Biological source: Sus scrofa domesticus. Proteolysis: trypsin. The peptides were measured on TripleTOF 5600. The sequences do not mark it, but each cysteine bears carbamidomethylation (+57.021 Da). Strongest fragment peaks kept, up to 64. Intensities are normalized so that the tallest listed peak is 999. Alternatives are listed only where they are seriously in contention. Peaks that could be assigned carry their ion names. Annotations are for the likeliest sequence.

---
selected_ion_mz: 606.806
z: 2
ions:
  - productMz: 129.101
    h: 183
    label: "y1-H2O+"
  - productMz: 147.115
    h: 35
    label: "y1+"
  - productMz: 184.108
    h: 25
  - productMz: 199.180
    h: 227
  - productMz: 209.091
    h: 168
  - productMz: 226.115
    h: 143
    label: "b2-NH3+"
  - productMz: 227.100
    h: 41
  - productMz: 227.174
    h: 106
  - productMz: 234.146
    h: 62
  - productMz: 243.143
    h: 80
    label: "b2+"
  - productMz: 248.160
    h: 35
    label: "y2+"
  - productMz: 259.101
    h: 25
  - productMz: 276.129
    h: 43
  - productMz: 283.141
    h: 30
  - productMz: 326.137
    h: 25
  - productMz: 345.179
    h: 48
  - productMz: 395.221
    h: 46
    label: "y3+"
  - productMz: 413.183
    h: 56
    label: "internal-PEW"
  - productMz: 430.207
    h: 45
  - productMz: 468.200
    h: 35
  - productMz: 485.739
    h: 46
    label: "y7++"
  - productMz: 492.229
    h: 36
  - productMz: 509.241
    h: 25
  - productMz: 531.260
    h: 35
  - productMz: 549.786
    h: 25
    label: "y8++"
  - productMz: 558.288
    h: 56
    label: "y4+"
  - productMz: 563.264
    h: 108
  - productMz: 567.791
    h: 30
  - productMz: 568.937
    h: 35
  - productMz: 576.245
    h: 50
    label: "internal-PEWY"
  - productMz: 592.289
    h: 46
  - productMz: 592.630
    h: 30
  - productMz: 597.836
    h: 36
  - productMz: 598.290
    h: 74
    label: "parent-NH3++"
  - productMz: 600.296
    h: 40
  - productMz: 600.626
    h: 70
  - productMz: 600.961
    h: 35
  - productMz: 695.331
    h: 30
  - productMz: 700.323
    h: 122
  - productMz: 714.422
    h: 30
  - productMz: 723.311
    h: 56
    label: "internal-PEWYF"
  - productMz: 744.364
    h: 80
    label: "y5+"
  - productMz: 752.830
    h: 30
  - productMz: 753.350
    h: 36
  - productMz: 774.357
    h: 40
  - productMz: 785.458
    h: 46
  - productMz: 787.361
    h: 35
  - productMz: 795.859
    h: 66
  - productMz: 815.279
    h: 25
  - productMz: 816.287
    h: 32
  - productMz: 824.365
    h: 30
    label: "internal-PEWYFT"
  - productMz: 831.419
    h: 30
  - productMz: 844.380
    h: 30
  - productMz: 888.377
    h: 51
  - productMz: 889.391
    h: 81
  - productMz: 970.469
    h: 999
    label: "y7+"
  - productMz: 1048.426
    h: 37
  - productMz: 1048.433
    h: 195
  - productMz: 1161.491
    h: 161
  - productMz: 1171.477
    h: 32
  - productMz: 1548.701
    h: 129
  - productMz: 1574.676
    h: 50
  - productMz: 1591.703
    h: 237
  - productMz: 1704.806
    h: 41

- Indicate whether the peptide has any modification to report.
  No.

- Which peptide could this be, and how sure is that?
  NKPEWYFTK 0.99

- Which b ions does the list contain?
  b2.

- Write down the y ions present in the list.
  y1, y2, y3, y4, y5, y7 and y8.